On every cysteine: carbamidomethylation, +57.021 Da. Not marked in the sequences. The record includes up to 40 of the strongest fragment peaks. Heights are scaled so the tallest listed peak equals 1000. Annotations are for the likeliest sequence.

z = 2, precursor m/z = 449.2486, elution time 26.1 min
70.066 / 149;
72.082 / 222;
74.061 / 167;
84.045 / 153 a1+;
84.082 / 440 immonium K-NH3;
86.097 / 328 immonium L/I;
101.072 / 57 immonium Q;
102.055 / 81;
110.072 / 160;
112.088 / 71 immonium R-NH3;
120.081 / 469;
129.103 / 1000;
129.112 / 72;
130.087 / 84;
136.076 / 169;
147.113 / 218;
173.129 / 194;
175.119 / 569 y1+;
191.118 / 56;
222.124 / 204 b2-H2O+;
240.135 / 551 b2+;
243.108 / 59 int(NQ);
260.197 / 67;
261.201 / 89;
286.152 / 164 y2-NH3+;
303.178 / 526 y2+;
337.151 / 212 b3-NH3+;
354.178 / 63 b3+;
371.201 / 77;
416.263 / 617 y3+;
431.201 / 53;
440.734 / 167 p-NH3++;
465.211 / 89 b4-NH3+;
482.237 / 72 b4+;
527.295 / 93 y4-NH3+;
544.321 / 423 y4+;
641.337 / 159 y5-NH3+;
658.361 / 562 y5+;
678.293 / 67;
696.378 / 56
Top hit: [Gln->pyro-Glu]-QKNQLQR
Est. probability: 0.99
Modifications: cyclisation to pyroglutamate on the N-terminus; Calculated mass: 896.4828 Da; Share of listed intensity explained: 62%; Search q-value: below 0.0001; Species: Mus musculus; Observed mass: 896.483 Da; Residues the ladder does not order: Q1-K2

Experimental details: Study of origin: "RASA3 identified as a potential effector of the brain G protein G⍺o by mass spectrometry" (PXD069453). Organism: Mus musculus. Recorded for this sample: material: whole brain lysate immunoprecipitate; treatment: control IgG IP; extract: gel plug in-gel tryptic digest. The protease here was trypsin. The mass spectrometer used for acquisition was Q Exactive Plus.